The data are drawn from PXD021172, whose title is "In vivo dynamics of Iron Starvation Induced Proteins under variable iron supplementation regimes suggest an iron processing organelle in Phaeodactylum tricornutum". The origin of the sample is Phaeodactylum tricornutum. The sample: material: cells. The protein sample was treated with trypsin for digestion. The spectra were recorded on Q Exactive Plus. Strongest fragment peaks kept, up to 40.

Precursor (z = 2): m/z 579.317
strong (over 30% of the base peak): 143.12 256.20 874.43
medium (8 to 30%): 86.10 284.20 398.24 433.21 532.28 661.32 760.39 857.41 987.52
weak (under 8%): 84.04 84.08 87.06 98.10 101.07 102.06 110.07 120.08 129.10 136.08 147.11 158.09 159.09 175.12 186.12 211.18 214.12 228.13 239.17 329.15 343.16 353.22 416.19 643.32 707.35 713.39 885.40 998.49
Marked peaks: y1 +R 175.12, y4 +SNG 433.21, y5 +V 532.28, y6 +E 661.32, y7 +V 760.39, y8 +N 874.43, y9 +L 987.52, b2 +(+57.02)-LL 284.20, b3 +N 398.24, y1-NH3 158.09, y3-NH3 329.15, y4-NH3 416.19, y6-H2O 643.32, y8-NH3 857.41, a1 143.12, a2 256.20, internal NV-CO 186.12, internal NV 214.12, internal LN 228.13, internal NVE 343.16, E-H2O immonium 84.04, L/I immonium 86.10, N immonium 87.06, E immonium 102.06
Top hit: (+57.02)-LLNVEVSNGR
Probability correct: 85%
PTMs: carbamidomethylation on the N-terminus
Explained intensity: 86%
Bonds covered: 7 of 9
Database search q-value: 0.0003
Observed mass: 1156.619 Da